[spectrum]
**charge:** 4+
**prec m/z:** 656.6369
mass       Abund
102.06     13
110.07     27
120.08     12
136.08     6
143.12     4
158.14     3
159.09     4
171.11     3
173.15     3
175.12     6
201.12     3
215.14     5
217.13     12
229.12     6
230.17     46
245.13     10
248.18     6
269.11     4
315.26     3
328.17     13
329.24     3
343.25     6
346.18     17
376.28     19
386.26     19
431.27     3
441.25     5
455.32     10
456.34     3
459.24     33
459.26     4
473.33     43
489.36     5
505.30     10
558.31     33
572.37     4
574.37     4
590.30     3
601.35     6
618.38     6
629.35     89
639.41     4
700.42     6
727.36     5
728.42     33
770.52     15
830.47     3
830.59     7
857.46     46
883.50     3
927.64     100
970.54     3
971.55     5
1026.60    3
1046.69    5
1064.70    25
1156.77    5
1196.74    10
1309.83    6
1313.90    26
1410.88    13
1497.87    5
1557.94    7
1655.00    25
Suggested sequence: [TMT6plex]-GGDVAVELPFTLMHPK[TMT6plex]PK[TMT6plex]
Conf.: 99%
Modified residues: a TMT 6/10/11-plex tag on the N-terminus, a TMT 6/10/11-plex tag on K16 and a TMT 6/10/11-plex tag on K18 | Mass error: +0.3 ppm | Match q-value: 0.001 | Taxon: Homo sapiens | Residues the ladder does not order: G1-D3, P9-M13
Matched peaks: 927.64 = y4, 629.35 = b5, 857.46 = b7, 230.17 = tag ion, 473.33 = y2, 459.24 = b3, 728.42 = b6, 558.31 = b4, 110.07 = Imm-H, 1064.70 = y5, 376.28 = y1, 346.18 = internal PFT, 102.06 = Imm-E, 328.17 = internal PFT-H2O, 217.13 = internal PF-CO, 120.08 = Imm-F, 245.13 = internal PF, 455.32 = y2-H2O, 830.59 = y3, 601.35 = a5, 700.42 = a6, 229.12 = internal VE, 215.14 = internal TL, 727.36 = internal PFTLMH, 459.26 = internal LPFT, 143.12 = internal VA-CO, 269.11 = internal MH, 590.30 = internal PFTLM, 970.54 = b8, 201.12 = internal VE-CO, 171.11 = internal VA

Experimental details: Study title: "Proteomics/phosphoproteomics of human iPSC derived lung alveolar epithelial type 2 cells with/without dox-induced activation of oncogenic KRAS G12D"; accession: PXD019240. The sample analysed here came from Homo sapiens. Human iPSC-derived alveolar epithelial type 2 cells (iAEC2s) engineered with a doxycycline-inducible oncogenic KRAS G12D cassette were used to model the earliest events of lung adenocarcinoma initiation. Dox-exposed and vehicle-exposed cells were compared by TMT-labelled deep proteomics and phosphoproteomics; all eight samples were pooled in one TMT set, so every run holds both conditions. Sample conditions: strain: iPSC line with NKX2-1 GFP and SFTPC tdTomato reporters; material: iPSC-derived alveolar epithelial type 2 cells; genotype: doxycycline-inducible KRAS G12D in AAVS1; extract: whole proteome; tmt mix: doxycycline vs vehicle. Digested with trypsin. These spectra were measured on Q Exactive HF-X. Where isotope peaks gave a fragment's charge, it was converted to its singly charged m/z.